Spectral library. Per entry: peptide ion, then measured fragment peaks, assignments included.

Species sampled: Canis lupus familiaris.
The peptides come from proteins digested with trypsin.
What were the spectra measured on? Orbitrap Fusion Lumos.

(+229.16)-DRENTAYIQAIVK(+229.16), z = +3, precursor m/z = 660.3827
104.561 3.5
105.483 4.0
110.071 8.9
111.014 4.2
112.586 4.8
114.976 4.8
115.615 4.0
119.303 4.9
120.081 7.7
121.646 4.0
136.076 13.1 = imm Y
141.175 4.8
142.699 4.9
145.108 4.8
147.974 98.0
148.044 6.2
175.118 7.7
182.988 5.5
226.112 5.8
230.170 59.0 = whole tag
252.253 6.1
313.187 6.9 = int IQA
345.199 7.2 = b1
351.912 6.5
366.223 8.7
376.276 72.2 = y1
409.222 8.8
444.741 19.6
447.313 15.0
458.738 29.2 = b6++
475.344 49.7 = y2
517.303 24.4
539.775 10.1
539.829 7.5
541.304 7.9
559.331 17.6
582.814 7.5
588.429 29.9 = y3
593.330 7.7
594.381 11.5
605.326 15.2
646.844 12.4
651.365 8.1
654.707 12.9 = prec-NH3+++
732.488 8.1
770.497 12.2 = y5-NH3
787.525 18.1 = y5
877.433 7.6
916.465 9.9 = b6
1021.967 8.6
1034.497 7.2
1051.538 41.3 = a7
1062.506 12.0 = b7-NH3
1079.533 100.0 = b7
1125.733 8.0
1164.626 15.1 = a8
1192.620 35.1 = b8
1320.676 56.5 = b9
1391.710 25.5 = b10
1779.133 6.8
1824.030 7.8
Estimated confidence: 99%

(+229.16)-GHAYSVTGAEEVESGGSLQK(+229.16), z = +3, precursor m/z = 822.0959
136.076 3.1 = imm Y
159.076 3.3 = int TG
159.113 2.8
183.113 2.4 = int VT-H2O
194.668 2.9
201.124 3.3 = int VT
229.166 2.8
230.114 4.2 = int TGA
230.170 27.9 = whole tag
256.944 3.0
259.093 4.7 = int EE
283.088 2.8
283.554 2.9
287.194 3.2 = b1
329.678 3.8 = b4++
330.132 3.1 = int AEE
343.255 4.5
364.191 10.2 = b5-H2O++
367.160 2.9
373.196 18.6 = b5++
376.277 26.7 = y1
401.298 3.0
413.724 9.1 = b6-H2O++
422.731 6.0 = b6++
424.253 7.7 = b2
464.250 11.4 = b7-H2O++
473.254 5.3 = b7++
478.766 3.0
487.310 7.1 = y2-NH3
492.761 18.2 = b8-H2O++
495.289 11.0 = b3
504.337 19.6 = y2
523.287 3.8
537.285 13.6 = b9++
601.806 13.9 = b10++
617.418 5.8 = y3
630.362 3.8 = a4
652.331 3.5
658.356 11.6 = b4
704.452 6.0 = y4
727.373 6.1 = b5-H2O
745.387 16.3 = b5
761.476 10.9 = y5
813.504 9.5
816.459 3.2 = a6
818.500 14.9 = y6
826.446 7.0 = b6-H2O
844.457 17.9 = b6
905.532 21.8 = y7
927.494 3.2 = b7-H2O
936.570 3.1
945.507 5.5 = b7
1002.526 32.6 = b8
1013.521 3.4
1016.559 7.2 = y8-H2O
1034.572 17.6 = y8
1073.564 7.8 = b9
1263.684 3.5
1330.050 3.8
1331.650 23.3 = b11
1356.320 3.5
1485.890 5.7
1488.903 13.9
1643.018 100.0
Estimated confidence: 99%

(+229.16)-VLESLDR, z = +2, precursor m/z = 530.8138
110.071 4.2
112.087 4.6 = imm R-NH3
116.070 5.1
152.107 6.1
158.056 2.6
158.092 12.9 = y1-NH3
173.149 3.4
175.119 100.0 = y1
176.159 2.8
188.159 4.8
201.123 3.3 = int SL
229.119 2.5 = int LD
230.158 2.8
230.170 54.7 = whole tag
231.098 2.8
243.134 4.2 = int LE
255.109 4.8
272.172 3.1
273.119 20.4 = y2-NH3
290.145 2.8 = y2
301.244 20.5 = a1
312.155 5.0 = int LES-H2O
314.416 2.9
316.150 2.8 = int SLD
329.238 29.4 = b1
330.166 5.4 = int LES
338.071 7.2
338.671 3.4
349.624 3.1
356.081 4.4
358.684 2.5
376.277 4.6
386.203 4.3 = y3-NH3
396.705 2.7
414.329 3.0 = a2
416.365 2.6
442.323 22.3 = b2
455.223 3.4
472.251 3.1 = y4-H2O
490.262 26.2 = y4
515.808 4.4
521.810 8.1 = prec-H2O++
522.280 2.9
543.370 6.8 = a3
571.366 45.6 = b3
619.306 9.6 = y5
630.403 3.1 = a4
640.388 12.2 = b4-H2O
651.317 8.3
658.398 49.2 = b4
715.364 5.2 = y6-NH3
732.389 28.9 = y6
743.488 8.2 = a5
753.471 6.7 = b5-H2O
771.482 13.5 = b5
831.458 13.5
847.816 2.8
885.469 12.0
886.509 46.4 = b6
888.480 9.0
902.494 17.5
903.493 83.0
905.504 32.6
906.579 3.5
Estimated confidence: 99%